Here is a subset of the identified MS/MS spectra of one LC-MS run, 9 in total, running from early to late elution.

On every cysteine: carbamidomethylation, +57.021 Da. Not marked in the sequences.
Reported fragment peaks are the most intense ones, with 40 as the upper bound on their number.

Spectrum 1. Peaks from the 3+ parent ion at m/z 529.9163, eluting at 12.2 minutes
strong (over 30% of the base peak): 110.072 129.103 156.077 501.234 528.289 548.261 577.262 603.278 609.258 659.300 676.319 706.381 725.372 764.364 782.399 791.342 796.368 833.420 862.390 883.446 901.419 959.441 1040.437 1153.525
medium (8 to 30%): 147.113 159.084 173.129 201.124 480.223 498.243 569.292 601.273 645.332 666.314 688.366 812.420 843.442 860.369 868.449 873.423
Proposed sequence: LSAVLDEHM(ox)DDQAK (90%)
Fragment annotation: 110.07 -> imm. H, 129.10 -> y1-H2O, 147.11 -> y1, 173.13 -> a2, 201.12 -> b2, 577.26 -> y10-CH4SO++, 609.26 -> y10++, 659.30 -> y6-CH4SO, 860.37 -> y7

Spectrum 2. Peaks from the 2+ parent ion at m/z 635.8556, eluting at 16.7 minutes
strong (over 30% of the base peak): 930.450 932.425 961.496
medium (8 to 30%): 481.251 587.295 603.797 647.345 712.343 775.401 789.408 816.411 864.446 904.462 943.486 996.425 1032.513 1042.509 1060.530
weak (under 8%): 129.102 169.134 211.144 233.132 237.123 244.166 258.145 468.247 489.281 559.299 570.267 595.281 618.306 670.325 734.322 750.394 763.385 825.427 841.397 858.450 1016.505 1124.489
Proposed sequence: LPVPNSATGSLSK (90%)
Fragment annotation: 129.10 -> y1-H2O, 211.14 -> b2, 258.15 -> internal-GSL, 481.25 -> y10++, 750.39 -> y8, 864.45 -> y9, 943.49 -> y10-H2O, 961.50 -> y10

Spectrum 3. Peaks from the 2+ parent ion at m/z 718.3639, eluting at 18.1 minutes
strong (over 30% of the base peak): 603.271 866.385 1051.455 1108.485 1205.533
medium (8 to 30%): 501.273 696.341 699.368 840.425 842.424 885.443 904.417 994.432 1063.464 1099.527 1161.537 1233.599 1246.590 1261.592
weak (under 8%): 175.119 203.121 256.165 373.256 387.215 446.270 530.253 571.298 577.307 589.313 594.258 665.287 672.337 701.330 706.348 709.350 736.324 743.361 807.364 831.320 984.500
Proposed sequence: TAFDVEERDVVR (90%)
Fragment annotation: 175.12 -> y1, 373.26 -> y3, 387.22 -> y6++, 501.27 -> y8++, 709.35 -> precursor-H2O++, 885.44 -> y7-NH3, 984.50 -> y8-NH3, 1063.46 -> b9, 1099.53 -> y9-NH3, 1246.59 -> y10-NH3, 1261.59 -> b11
Another precursor seems to contribute: ALAAATEAVM(ox)ANDPAAAGM(ox)NEK, 3+, precursor 717.00. Ions: 256.17 -> b3, 665.29 -> y6, 699.37 -> b8, 736.32 -> y7, 807.36 -> y8, 904.42 -> y9

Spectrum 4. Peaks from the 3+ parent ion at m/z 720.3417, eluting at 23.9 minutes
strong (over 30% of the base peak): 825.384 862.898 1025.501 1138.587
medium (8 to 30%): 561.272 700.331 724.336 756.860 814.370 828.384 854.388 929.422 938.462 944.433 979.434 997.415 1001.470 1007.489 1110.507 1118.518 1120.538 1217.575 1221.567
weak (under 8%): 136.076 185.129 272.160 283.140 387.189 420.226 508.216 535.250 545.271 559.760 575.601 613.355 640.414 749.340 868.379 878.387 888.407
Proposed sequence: SALYPDLYDRTEQVNCSK (90%)
Fragment annotation: 136.08 -> imm. Y, 272.16 -> b3, 508.22 -> y4, 561.27 -> y9++, 756.86 -> y12++, 814.37 -> y13++, 854.39 -> y14-NH3++, 862.90 -> y14++, 944.43 -> y15++
Another precursor seems to contribute: GGSVISLTYNASNR, 2+, precursor 719.87. Ions: 724.34 -> y6, 825.38 -> y7, 938.46 -> y8, 1025.50 -> y9, 1138.59 -> y10

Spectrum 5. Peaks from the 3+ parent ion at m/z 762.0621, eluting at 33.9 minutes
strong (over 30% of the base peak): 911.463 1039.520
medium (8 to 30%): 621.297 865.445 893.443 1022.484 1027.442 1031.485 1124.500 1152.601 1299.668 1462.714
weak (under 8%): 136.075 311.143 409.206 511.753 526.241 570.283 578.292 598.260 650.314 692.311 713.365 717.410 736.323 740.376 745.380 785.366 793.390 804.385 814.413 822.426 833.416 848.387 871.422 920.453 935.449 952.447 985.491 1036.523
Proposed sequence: EPLSQPAVYFIQPTSHSINR (90%)
Fragment annotation: 136.08 -> imm. Y, 409.21 -> b4-H2O, 511.75 -> y9-NH3++, 578.29 -> internal-PAVYF, 713.37 -> y6, 814.41 -> y7, 822.43 -> b8, 865.45 -> y15++, 893.44 -> y8-H2O, 911.46 -> y8, 985.49 -> b9, 1022.48 -> y9-NH3, 1039.52 -> y9, 1152.60 -> y10, 1299.67 -> y11

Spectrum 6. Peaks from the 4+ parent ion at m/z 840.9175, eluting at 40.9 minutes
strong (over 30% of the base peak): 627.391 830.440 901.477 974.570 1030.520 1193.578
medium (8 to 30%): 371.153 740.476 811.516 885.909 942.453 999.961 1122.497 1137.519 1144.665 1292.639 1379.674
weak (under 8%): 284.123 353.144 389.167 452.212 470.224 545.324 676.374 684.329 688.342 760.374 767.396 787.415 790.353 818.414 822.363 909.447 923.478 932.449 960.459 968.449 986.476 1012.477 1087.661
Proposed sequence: M(ox)KNNAIVGNIGHFDNEIDM(ox)AGLYAIPNIKR (90%)
Fragment annotation: 627.39 -> y5, 688.34 -> b6, 740.48 -> y6, 787.42 -> b7, 811.52 -> y7, 885.91 -> b16++, 942.45 -> b17++, 974.57 -> y8, 999.96 -> b18++, 1087.66 -> y9, 1137.52 -> b21++, 1144.67 -> y10, 1193.58 -> y21-NH3++

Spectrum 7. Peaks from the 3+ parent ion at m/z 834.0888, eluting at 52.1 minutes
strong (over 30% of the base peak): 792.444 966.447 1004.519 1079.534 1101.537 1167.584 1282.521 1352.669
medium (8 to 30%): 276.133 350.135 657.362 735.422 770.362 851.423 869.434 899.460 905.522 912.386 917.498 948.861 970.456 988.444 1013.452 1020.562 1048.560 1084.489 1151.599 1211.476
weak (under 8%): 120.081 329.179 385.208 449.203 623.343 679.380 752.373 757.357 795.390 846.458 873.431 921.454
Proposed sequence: SDFVLVSADTISNMDLGPALAAHR (90%)
Fragment annotation: 120.08 -> imm. F, 350.14 -> b3, 449.20 -> b4, 735.42 -> y7, 792.44 -> y8, 905.52 -> y9, 1020.56 -> y10, 1151.60 -> y11, 1352.67 -> y13
Another precursor seems to contribute: AAIELYSALESAVEAK, 2+, precursor 832.94. Ions: 385.21 -> b4, 846.46 -> y8, 917.50 -> y9, 1004.52 -> y10, 1167.58 -> y11

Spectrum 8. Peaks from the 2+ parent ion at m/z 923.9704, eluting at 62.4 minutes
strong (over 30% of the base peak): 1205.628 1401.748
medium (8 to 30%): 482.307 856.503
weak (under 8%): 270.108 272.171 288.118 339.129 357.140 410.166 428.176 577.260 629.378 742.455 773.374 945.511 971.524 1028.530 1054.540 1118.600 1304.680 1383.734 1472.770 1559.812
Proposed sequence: (ac)-SGTSAPVSFDNLFPLPR (99%)
Fragment annotation: 270.11 -> b3-H2O, 272.17 -> y2, 288.12 -> b3, 357.14 -> b4-H2O, 428.18 -> b5-H2O, 482.31 -> y4, 629.38 -> y5, 742.46 -> y6, 856.50 -> y7, 971.52 -> y8, 1118.60 -> y9, 1205.63 -> y10, 1304.68 -> y11, 1383.73 -> y12-H2O, 1401.75 -> y12, 1472.77 -> y13, 1559.81 -> y14

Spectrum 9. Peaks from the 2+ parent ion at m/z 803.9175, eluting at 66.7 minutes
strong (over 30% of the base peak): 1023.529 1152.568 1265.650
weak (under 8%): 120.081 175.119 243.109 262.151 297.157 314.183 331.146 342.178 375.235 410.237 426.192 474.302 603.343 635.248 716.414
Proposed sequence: AGNVIECFIEVLSR (99%)
Fragment annotation: 120.08 -> imm. F, 175.12 -> y1, 243.11 -> b3, 262.15 -> y2, 314.18 -> a4, 342.18 -> b4, 375.24 -> y3, 474.30 -> y4, 603.34 -> y5, 1023.53 -> y8, 1152.57 -> y9, 1265.65 -> y10

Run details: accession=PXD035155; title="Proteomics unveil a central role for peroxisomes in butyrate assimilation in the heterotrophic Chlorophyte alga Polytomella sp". In terms of species, the sample is from Polytomella sp. SAG 198.80. Sample conditions: strain: SAG 198.80; material: cells; medium: HAP medium with acetate (1 gC/L); time: exponential growth phase. The digestion used trypsin. Mass spectrometer used: Q Exactive HF.